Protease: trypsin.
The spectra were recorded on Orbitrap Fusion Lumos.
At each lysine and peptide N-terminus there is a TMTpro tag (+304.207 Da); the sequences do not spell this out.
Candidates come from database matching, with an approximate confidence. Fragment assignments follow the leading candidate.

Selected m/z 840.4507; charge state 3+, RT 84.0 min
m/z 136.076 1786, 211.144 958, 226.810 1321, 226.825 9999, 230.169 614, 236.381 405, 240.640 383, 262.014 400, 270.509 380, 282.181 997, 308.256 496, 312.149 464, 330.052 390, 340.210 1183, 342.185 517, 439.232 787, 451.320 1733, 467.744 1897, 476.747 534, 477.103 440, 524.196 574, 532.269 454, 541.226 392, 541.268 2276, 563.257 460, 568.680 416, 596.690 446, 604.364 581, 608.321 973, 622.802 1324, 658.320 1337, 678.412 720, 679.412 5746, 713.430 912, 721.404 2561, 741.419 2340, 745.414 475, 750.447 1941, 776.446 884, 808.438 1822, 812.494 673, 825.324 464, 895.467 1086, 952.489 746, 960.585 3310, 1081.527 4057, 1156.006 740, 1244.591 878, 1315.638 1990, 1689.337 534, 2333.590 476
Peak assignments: 451.320 = y1; 679.412 = y3; 340.210 = y3++; 750.447 = y4; 960.585 = y6; 608.321 = b3; 721.404 = b4; 808.438 = b5; 895.467 = b6; 952.489 = b7; 1081.527 = b8; 1244.591 = b9; 1315.638 = b10; 211.144 = PL internal; 282.181 = PLA internal; 342.185 = IMP internal; 136.076 = imm(Y)
ID: TSDISSGEYAIMPLAPMK
Confidence: 99%
Molecular formula: C99[13C]14H185N21[15N]4O34S2; Mass error: -0.2 ppm; Intensity explained: 48%; Bonds covered: 12 of 17; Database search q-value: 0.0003; Stretches of unproven order: T1-D3, I11-M12, P13-L14, P16-M17